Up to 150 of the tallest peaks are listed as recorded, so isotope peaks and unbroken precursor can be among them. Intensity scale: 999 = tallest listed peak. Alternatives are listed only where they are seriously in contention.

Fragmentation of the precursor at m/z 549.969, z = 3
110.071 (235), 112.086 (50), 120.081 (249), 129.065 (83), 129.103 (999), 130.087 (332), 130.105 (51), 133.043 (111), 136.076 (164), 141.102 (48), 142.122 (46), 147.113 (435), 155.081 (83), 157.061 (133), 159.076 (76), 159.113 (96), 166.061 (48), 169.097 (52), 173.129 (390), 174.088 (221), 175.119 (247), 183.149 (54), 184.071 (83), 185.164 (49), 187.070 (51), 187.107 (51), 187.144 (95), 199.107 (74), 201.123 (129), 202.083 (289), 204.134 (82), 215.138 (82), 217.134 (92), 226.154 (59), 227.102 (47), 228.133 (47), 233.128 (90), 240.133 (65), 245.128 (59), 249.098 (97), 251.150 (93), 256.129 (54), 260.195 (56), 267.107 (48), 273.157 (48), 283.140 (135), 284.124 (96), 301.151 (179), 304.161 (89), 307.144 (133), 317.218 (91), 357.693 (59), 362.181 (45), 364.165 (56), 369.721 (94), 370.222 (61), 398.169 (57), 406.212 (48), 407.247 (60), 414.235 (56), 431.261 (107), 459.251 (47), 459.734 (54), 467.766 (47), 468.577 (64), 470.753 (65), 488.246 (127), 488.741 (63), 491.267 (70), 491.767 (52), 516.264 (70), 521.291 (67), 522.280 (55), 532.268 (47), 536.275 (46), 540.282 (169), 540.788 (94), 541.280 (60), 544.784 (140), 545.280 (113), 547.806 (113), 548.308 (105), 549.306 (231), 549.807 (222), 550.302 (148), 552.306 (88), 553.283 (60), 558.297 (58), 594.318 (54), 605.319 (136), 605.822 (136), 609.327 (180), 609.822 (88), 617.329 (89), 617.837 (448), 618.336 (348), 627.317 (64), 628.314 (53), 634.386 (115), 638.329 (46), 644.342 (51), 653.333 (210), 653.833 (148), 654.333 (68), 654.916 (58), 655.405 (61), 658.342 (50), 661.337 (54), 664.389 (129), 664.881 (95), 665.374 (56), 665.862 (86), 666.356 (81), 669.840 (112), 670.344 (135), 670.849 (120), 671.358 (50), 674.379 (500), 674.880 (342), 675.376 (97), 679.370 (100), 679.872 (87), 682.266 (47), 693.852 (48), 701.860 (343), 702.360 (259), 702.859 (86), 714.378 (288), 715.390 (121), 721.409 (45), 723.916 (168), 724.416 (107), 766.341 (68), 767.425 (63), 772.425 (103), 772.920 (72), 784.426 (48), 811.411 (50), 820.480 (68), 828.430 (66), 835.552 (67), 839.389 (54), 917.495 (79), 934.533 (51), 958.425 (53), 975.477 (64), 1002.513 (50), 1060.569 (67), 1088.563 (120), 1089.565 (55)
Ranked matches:
- NSVLHRINPGENGLK - 99%
Mods: none | Chemical formula: C70H118N24O22 | Calculated monoisotopic mass: 1646.8853 Da | Backbone bonds with an ion: 11 of 14
Peak identities: 129.10: y1-H2O, 674.38: y12++, 617.84: y11++, 147.11: y1, 618.34: y11++ 13C, 674.88: y12++ 13C, 130.09: y1-NH3, 202.08: b2, 714.38: y7, 110.07: immonium H, 174.09: a2, 609.33: b11++, 301.15: b3, 723.92: y13++, 283.14: b3-H2O, 715.39: y13-NH3++, 431.26: y4, 724.42: y13++ 13C, 675.38: y12++ 13C2, 159.11: y3++, 284.12: b3-NH3, 317.22: y3, 617.33: y6, 665.86: y12-NH3++, 184.07: b2-H2O, 917.50: b8-NH3, 820.48: b7, 521.29: HRIN internal, 828.43: y8, 767.43: y14++, 357.69: y7++, 398.17: NPGE internal, 414.24: b4, 665.37: y12-H2O++, 260.20: y2, 130.11: y1-H2O 13C, 934.53: b8, 112.09: immonium R-NH3, 273.16: a3, 459.25: b8-NH3++, 467.77: b8++

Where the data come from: MS2 fragmentation method: HCD. The sample consists of synthetic peptides.